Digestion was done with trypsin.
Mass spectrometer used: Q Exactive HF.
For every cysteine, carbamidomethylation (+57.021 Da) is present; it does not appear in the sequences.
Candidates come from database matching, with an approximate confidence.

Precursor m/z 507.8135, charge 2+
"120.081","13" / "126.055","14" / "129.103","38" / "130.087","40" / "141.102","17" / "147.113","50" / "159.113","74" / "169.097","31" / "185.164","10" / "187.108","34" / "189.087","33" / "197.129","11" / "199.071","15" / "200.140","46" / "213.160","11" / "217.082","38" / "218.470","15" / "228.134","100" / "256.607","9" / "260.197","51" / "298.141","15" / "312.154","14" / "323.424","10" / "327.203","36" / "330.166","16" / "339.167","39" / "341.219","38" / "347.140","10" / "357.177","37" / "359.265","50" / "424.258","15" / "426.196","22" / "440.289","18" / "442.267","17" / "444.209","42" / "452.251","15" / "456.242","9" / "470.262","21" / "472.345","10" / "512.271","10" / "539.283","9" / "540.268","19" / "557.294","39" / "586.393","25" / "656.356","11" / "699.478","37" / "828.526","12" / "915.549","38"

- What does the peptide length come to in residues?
  The peptide has 9 residues.

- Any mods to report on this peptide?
  No.

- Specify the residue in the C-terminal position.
  K, that is, lysine.

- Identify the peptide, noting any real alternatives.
  VSELNIVLK
Match probability: 99%

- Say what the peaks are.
  159.113 -> a2 | 260.197 -> y2 | 147.113 -> y1 | 359.265 -> y3 | 444.209 -> internal SELN | 130.087 -> y1-NH3 | 339.167 -> internal ELN-H2O | 129.103 -> y1-H2O | 915.549 -> y8 | 341.219 -> internal LNI | 357.177 -> internal ELN | 699.478 -> y6 | 327.203 -> internal NIV | 187.108 -> b2 | 169.097 -> b2-H2O | 586.393 -> y5 | 470.262 -> internal ELNI | 440.289 -> internal LNIV | 330.166 -> internal SEL | 298.141 -> b3-H2O | 312.154 -> internal SEL-H2O | 828.526 -> y7 | 656.356 -> b6 | 472.345 -> y4